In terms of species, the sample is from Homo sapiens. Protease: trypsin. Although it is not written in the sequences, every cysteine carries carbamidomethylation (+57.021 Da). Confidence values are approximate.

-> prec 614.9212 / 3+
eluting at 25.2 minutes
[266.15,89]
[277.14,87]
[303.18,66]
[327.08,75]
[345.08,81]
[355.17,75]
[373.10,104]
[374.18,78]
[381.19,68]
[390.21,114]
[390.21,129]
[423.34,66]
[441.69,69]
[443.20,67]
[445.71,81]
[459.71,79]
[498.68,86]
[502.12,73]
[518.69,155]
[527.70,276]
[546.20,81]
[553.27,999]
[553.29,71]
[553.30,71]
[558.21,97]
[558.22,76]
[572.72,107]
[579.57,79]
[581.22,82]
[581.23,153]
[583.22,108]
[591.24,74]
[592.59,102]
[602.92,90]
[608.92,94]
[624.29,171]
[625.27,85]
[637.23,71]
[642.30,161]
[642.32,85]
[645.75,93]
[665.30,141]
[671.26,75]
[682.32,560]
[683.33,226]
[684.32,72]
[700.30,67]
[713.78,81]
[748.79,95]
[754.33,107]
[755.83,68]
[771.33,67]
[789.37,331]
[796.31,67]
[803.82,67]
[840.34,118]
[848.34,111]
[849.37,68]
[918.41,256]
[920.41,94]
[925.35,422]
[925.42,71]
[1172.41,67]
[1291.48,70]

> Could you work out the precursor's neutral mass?
Subtract 1.00728 from the m/z and multiply the result by 3: 1841.742 Da.

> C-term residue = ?
Residue: arginine (R).

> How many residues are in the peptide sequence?
Length: 14 residues.

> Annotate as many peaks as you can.
303.18 y2 +QR, 390.21 y3 +S, 553.27 y4 +Y, 277.14 y4 2+, 682.32 y5 +E, 925.35 y6 +Y[+79.9663], 527.70 y7 2+ +E, 748.79 y11 2+, 848.34 y13 2+ +AQ, 642.30 b6, 789.37 b7 +F, 918.41 b8 +E, 459.71 b8 2+, 581.22 b9 2+ +Y[+79.9663], 645.75 b10 2+ +E, 665.30 y5-NH3, 518.69 y7-H2O 2+, 671.26 y10-H2O 2+, 803.82 y12-H2O 2+, 624.29 b6-H2O, 625.27 b6-NH3, 572.72 b9-NH3 2+, 637.23 b10-NH3 2+, 608.92 precursor-H2O 3+, 443.20 internal HGTF, 502.12 internal EY[+79.9663]E

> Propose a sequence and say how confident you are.
FAQHGTFEY[+79.9663]EYSQR (0.99)

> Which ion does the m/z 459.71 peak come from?
The ion observed at m/z 459.71 is b8 2+. It represents the first 8 residues (FAQHGTFE), charge 2+.

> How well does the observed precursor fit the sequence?
m/z calculated: 614.9210. Resulting error: +0.4 ppm.

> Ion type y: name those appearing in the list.
y2, y3, y4, y5, y6, y7, y11 and y13.